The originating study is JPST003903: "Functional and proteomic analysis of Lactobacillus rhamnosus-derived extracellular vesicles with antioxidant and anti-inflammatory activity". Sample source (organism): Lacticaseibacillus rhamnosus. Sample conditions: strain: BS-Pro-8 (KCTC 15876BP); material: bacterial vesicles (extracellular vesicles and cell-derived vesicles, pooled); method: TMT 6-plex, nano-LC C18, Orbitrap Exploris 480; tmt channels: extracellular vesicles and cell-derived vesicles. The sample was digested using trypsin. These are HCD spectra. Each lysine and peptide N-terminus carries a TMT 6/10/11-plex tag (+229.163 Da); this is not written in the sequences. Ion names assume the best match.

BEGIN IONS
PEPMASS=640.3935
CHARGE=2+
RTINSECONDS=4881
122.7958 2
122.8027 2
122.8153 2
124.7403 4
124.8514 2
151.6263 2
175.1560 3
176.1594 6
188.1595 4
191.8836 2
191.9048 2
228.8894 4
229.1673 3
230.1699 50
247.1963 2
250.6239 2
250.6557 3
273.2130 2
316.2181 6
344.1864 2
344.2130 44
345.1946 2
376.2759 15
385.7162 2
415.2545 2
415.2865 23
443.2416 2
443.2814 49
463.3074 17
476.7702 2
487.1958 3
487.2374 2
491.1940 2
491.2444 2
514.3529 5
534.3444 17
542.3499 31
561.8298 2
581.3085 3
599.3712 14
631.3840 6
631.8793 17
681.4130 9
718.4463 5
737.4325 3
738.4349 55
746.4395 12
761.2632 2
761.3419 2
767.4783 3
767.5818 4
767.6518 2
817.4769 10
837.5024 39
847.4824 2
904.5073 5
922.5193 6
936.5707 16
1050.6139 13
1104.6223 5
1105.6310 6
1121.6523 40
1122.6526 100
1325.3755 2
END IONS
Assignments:
376.2759: y(1) +K
463.3074: y(2) +S
534.3444: y(3) +A
681.4130: y(4) +F
738.4349: y(5) +G
837.5024: y(6) +V
936.5707: y(7) +V
344.2130: b(1) +N
443.2814: b(2) +V
542.3499: b(3) +V
599.3712: b(4) +G
746.4395: b(5) +F
817.4769: b(6) +A
904.5073: b(7) +S
316.2181: a(1)
415.2865: a(2)
514.3529: a(3)
718.4463: a(5)
631.3840: parent-18^2+
631.8793: parent-17^2+
230.1699: intact tag
Ranked matches:
1. NVVGFASK (99%)
Elemental formula: C53[13C]8H100N12[15N]2O15; Explained intensity: 63%; Bond coverage: 7 of 7; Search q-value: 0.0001; Taxon: Lacticaseibacillus rhamnosus; Measured neutral mass: 1278.772 Da; Residues the ladder does not order: none